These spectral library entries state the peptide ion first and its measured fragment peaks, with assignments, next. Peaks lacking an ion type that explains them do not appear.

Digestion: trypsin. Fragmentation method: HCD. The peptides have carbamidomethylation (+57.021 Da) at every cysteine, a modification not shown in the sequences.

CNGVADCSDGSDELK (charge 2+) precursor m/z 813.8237
129.103 | 12% (y1-H2O); 130.086 | 4% (y1-NH3); 133.043 | 25% (a1);
147.113 | 15% (y1); 258.054 | 20% (b2-NH3); 260.196 | 16% (y2);
271.141 | 7% (int(NGV)); 275.081 | 43% (b2); 314.094 | 8% (b3-H2O);
315.077 | 18% (b3-NH3); 332.103 | 100% (b3); 371.228 | 11% (y3-H2O);
389.237 | 10% (y3); 403.177 | 23% (a4); 431.170 | 18% (b4);
504.265 | 9% (y4); 648.322 | 40% (y6); 763.351 | 10% (y7);
804.813 | 9% (p-H2O 2+); 850.381 | 22% (y8); 1010.412 | 22% (y9);
1125.441 | 26% (y10); 1196.479 | 72% (y11); 1352.569 | 16% (y13);
1353.568 | 16% (y13 isotope)
Confidence: very high, 99%